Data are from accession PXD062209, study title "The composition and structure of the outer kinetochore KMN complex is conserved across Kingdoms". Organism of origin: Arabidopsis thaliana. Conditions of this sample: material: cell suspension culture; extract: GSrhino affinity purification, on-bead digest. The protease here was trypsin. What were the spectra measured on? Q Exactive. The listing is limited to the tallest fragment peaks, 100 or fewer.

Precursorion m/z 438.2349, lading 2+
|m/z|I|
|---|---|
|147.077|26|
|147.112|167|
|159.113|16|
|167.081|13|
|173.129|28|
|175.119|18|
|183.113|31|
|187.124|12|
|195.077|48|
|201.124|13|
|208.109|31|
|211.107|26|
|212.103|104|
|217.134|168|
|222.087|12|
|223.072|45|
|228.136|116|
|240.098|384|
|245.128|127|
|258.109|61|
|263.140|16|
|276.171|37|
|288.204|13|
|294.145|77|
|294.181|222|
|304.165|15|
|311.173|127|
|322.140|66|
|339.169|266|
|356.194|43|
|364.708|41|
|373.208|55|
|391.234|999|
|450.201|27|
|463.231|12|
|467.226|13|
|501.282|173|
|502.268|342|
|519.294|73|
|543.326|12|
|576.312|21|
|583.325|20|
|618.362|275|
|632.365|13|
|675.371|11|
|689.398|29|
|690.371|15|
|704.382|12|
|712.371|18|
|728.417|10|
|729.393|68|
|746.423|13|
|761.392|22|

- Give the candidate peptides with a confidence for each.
  EQVQPFK
Est. probability: 0.99

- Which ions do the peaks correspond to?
  m/z 147.11: y1
m/z 294.18: y2
m/z 391.23: y3
m/z 519.29: y4
m/z 618.36: y5
m/z 746.42: y6
m/z 258.11: b2
m/z 276.17: y2-H2O
m/z 501.28: y4-H2O
m/z 502.27: y4-NH3
m/z 729.39: y6-NH3
m/z 240.10: b2-H2O
m/z 339.17: b3-H2O
m/z 467.23: b4-H2O
m/z 217.13: internal PF-CO
m/z 228.14: internal QV
m/z 245.13: internal PF
m/z 356.19: internal QVQ

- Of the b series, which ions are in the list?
  b2.

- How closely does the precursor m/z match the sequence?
  The calculated m/z comes out at 438.2347, for an error of +0.4 ppm.

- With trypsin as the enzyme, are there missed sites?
  There are none.